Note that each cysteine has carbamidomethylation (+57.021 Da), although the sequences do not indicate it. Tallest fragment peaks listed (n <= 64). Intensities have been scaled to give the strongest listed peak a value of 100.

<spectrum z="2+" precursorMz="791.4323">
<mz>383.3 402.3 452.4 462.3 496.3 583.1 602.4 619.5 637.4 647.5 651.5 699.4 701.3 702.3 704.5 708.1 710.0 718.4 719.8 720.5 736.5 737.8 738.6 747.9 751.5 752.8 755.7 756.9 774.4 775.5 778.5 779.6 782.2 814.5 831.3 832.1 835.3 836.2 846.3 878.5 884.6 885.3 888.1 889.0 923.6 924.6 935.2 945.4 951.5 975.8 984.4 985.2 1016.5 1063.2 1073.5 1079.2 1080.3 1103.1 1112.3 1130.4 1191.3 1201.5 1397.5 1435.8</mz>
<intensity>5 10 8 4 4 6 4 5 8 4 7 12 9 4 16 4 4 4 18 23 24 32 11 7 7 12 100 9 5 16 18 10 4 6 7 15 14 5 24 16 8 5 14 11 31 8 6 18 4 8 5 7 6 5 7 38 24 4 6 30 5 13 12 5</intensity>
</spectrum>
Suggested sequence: SPPVAGGAVAAGGAGALMK
Posterior probability: 99%
Mods: none
Matched intensity: 32%
Bond coverage: 14 of 18
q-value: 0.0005
Observed mass: 1580.850 Da
Fragment matches: 1130.4 = y14 | 846.3 = y10 | 736.5 = b9 | 945.4 = y11 | 878.5 = b11 | 775.5 = y9 | 704.5 = y8 | 1201.5 = y15 | 699.4 = y17^2 | 1397.5 = y17 | 452.4 = b5 | 637.4 = b8 | 747.9 = y18^2 | 1073.5 = y13 | 1016.5 = y12 | 935.2 = b12 | 1435.8 = b18 | 1191.3 = b16 | 718.4 = b9-H2O | 647.5 = y7 | 462.3 = y4

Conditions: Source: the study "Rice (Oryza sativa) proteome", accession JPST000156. The material is from Oryza sativa. Sample details: material: undifferentiated cultured cells; extract: tryptic digest; fraction: IEF fraction 5. The digesting enzyme was trypsin. Instrument of acquisition: LTQ Orbitrap. Low-resolution MS/MS; allow 0.5 m/z on fragment masses.